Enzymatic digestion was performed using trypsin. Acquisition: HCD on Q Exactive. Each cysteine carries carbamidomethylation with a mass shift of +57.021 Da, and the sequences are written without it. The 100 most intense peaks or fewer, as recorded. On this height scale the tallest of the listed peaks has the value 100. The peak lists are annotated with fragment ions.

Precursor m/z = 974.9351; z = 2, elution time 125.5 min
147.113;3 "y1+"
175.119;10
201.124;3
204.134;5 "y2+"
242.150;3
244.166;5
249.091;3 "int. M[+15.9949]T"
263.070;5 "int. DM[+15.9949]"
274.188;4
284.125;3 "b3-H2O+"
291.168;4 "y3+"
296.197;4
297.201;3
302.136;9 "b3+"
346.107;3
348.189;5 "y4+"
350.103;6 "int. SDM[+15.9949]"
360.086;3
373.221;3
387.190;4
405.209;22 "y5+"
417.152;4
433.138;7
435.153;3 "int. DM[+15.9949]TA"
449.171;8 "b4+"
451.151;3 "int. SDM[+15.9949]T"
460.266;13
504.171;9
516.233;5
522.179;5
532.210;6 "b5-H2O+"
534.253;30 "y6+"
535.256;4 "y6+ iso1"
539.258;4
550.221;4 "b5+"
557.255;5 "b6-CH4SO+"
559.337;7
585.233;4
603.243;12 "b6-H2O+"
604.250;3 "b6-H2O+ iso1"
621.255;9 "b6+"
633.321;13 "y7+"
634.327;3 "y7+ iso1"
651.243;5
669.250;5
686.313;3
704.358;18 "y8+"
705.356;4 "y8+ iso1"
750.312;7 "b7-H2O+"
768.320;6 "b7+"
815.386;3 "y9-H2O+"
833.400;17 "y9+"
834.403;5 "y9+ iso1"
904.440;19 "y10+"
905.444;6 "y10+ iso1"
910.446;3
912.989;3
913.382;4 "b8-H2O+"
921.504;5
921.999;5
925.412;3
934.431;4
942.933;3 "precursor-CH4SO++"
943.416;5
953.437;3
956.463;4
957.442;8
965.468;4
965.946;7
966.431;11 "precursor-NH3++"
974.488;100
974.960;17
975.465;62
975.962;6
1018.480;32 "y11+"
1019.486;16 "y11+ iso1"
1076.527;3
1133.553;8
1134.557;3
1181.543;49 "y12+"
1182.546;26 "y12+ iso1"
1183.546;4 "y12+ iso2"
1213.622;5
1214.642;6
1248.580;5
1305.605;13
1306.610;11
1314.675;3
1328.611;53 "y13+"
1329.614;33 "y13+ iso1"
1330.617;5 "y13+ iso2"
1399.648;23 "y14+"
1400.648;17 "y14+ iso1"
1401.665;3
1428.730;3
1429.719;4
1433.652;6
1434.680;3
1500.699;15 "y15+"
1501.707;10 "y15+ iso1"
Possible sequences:
1) VSDM[+15.9949]TAFYNAEAVEGGSGK (prob. 99%)
Monoisotopic mass: 1947.8520 Da
Explained intensity: 56%
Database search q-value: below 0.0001
Stretches of unproven order: V1-D3